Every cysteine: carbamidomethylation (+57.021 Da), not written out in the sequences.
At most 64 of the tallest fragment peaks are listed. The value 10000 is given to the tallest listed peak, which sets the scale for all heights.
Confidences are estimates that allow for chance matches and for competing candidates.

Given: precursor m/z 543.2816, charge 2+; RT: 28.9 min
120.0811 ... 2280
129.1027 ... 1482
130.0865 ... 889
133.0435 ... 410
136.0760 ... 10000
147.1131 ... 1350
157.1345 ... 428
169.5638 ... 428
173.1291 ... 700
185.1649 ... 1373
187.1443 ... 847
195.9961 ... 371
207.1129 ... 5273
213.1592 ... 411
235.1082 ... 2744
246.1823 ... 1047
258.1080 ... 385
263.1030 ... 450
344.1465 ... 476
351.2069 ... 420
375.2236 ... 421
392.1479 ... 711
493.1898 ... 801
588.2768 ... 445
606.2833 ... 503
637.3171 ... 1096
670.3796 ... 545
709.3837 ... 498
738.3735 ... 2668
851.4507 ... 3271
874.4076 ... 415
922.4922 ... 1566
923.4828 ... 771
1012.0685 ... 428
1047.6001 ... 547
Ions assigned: 147.11 is y1, 246.18 is y2, 375.22 is y3, 637.32 is y5, 738.37 is y6, 851.45 is y7, 922.49 is y8, 235.11 is b2, 129.10 is y1-H2O, 130.09 is y1-NH3, 207.11 is a2, 263.10 is FD internal, 344.15 is DEV internal, 392.15 is FDE internal, 120.08 is imm F, 136.08 is imm Y
Best hit: YALTFDEVK (prob. 0.99)
Chemical formula: C51H76N10O16
Calculated monoisotopic mass: 1084.5441 Da
Precursor mass error: +4.2 ppm
Share of listed intensity explained: 77%
Backbone bonds with an ion: 7 of 8
Measured neutral mass: 1084.549 Da
Order not shown by the fragments: F5-D6

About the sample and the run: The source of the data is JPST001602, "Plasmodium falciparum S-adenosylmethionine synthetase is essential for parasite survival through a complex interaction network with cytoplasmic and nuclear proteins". Sample conditions: organism: Plasmodium falciparum; strain: NF54; extract: streptavidin pull-down of biotinylated proteins; method: nanoLC-MS/MS Orbitrap Exploris 480 DDA positive mode. The peptides come from proteins digested with trypsin. The method of fragmentation was HCD.